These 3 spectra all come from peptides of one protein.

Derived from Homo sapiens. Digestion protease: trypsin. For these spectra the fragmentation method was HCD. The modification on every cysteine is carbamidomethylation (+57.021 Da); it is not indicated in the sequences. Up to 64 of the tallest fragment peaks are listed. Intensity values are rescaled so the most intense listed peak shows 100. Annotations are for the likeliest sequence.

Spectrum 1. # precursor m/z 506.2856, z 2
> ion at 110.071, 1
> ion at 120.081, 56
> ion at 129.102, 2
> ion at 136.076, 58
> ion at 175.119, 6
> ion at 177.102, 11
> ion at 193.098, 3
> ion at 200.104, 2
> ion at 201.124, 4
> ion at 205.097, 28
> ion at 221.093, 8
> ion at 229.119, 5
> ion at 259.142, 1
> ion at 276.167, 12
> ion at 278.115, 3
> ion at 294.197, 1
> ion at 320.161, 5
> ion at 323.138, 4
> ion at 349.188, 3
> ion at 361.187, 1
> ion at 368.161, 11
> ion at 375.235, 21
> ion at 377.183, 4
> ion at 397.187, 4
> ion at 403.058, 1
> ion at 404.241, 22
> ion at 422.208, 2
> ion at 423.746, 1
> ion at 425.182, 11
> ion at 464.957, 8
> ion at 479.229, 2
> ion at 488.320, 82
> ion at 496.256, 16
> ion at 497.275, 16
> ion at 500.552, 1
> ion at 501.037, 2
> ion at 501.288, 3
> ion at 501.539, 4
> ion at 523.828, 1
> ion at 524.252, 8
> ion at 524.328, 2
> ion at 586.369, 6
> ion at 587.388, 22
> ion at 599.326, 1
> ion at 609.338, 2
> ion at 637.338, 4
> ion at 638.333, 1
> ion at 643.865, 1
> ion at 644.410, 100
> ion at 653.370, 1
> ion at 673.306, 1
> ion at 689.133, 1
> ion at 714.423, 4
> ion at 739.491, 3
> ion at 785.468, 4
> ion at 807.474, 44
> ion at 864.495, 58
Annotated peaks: 175.12 = y1+, 276.17 = y2+, 375.24 = y3+, 488.32 = y4+, 587.39 = y5+, 294.20 = y5++, 644.41 = y6+, 807.47 = y7+, 404.24 = y7++, 864.50 = y8+, 205.10 = b2+, 368.16 = b3+, 425.18 = b4+, 524.25 = b5+, 637.34 = b6+, 259.14 = y2-NH3+, 423.75 = y8-H2O++, 177.10 = a2+, 397.19 = a4+, 496.26 = a5+, 609.34 = a6+, 497.28 = p-H2O++, 193.10 = int GY-CO, 201.12 = int VT, 221.09 = int GY, 278.12 = int GYG, 320.16 = int YGV, 377.18 = int GYGV, 120.08 = imm. F, 136.08 = imm. Y
Likeliest peptide: FGYGVLVTR
Probability: 0.99

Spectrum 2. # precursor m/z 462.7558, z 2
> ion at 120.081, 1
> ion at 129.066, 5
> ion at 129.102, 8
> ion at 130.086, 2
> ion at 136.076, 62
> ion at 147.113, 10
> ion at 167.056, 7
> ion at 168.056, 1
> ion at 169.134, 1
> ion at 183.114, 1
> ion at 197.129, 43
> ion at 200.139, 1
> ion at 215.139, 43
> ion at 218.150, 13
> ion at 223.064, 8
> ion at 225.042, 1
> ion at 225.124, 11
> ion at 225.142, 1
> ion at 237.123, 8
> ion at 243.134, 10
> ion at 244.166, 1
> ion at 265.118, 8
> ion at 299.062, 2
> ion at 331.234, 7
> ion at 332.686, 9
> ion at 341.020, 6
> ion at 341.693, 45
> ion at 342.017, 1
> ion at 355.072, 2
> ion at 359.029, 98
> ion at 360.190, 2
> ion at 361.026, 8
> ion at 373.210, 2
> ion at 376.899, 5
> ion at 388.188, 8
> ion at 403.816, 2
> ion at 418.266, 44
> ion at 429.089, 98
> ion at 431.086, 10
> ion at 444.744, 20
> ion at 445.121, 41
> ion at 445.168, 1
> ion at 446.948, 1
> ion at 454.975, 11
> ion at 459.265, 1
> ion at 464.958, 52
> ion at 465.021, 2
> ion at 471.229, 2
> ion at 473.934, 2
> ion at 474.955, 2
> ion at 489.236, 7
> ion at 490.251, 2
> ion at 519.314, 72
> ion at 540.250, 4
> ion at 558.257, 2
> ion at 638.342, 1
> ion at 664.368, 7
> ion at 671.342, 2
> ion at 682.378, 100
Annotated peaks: 147.11 = y1+, 218.15 = y2+, 331.23 = y3+, 418.27 = y4+, 519.31 = y5+, 682.38 = y6+, 341.69 = y6++, 243.13 = b2+, 129.10 = y1-H2O+, 130.09 = y1-NH3+, 200.14 = y2-H2O+, 664.37 = y6-H2O+, 332.69 = y6-H2O++, 225.12 = b2-H2O+, 388.19 = b3-H2O+, 489.24 = b4-H2O+, 215.14 = a2+, 237.12 = int YT-CO, 265.12 = int YT, 373.21 = int TSLA, 136.08 = imm. Y
Likeliest peptide: EIYTSLAK
Probability: 0.99

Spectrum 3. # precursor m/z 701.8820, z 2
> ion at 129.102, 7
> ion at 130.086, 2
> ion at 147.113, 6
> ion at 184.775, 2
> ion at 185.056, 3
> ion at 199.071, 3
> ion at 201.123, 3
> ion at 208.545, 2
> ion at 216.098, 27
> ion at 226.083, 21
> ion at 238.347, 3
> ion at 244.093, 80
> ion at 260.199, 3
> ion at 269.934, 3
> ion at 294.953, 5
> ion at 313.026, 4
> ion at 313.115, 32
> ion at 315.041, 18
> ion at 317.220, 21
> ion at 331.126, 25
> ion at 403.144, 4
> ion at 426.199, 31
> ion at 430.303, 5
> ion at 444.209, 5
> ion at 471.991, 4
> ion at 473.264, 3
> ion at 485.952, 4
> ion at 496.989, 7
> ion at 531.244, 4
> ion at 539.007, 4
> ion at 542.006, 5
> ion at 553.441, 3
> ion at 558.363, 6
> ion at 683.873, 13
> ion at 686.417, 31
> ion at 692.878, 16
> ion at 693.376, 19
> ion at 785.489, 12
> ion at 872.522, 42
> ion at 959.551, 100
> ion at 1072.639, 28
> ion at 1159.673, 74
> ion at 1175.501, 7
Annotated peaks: 147.11 = y1+, 260.20 = y2+, 317.22 = y3+, 430.30 = y4+, 558.36 = y5+, 686.42 = y6+, 785.49 = y7+, 872.52 = y8+, 959.55 = y9+, 1072.64 = y10+, 1159.67 = y11+, 244.09 = b2+, 331.13 = b3+, 444.21 = b4+, 531.24 = b5+, 129.10 = y1-H2O+, 130.09 = y1-NH3+, 226.08 = b2-H2O+, 313.12 = b3-H2O+, 426.20 = b4-H2O+, 216.10 = a2+, 692.88 = p-H2O++, 693.38 = p-NH3++, 201.12 = int SL
Likeliest peptide: NESLSSVQQLGIK
Probability: 0.99

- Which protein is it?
  Protein broad-minded (TBC1D32, Q96NH3).

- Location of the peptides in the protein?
  EIYTSLAK (251-258), FGYGVLVTR (726-734), NESLSSVQQLGIK (1002-1014).

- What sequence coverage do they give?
  30 of the 1257 residues, or 2%.